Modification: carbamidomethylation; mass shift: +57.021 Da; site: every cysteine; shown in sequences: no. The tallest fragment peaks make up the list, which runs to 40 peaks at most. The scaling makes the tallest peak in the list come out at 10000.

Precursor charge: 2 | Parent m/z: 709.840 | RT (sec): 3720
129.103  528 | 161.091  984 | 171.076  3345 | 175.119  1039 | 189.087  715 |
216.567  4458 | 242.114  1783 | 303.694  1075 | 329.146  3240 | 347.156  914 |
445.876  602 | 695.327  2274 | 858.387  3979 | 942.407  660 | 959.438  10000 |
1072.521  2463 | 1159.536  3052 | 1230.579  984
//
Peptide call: TSASITYQNMFR [confident]
Modified residues: none; Formula: C61H95N17O20S; Calculated monoisotopic mass: 1417.6660 Da; Intensity explained: 77%; Bond coverage: 6 of 11; Source protein: Protein translocase subunit SecA (secA, Q8DSF0); Residues: 352-363; Species: Streptococcus mutans; Neutral mass: 1417.665 Da
Fragment matches: 175.119 y1, 695.327 y5, 858.387 y6, 959.438 y7, 1072.521 y8, 1230.579 y10, 189.087 b2, 347.156 b4, 942.407 y7-17, 171.076 b2-18, 242.114 b3-18, 329.146 b4-18, 161.091 a2

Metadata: Biological source: Streptococcus mutans serotype C. Streptococcus mutans wild type and deletion mutants of sortase A and the 4'-phosphopantetheinyl transferase Sfp were compared. These runs are the proteomes of cytoplasmic membrane preparations from each strain. The design tests how the gene deletions change the membrane proteome. Recorded for this sample: material: cytoplasmic membrane; medium: Terleckyj defined medium; genotype: sfp deletion. enzyme=trypsin. The instrument used was Q Exactive HF.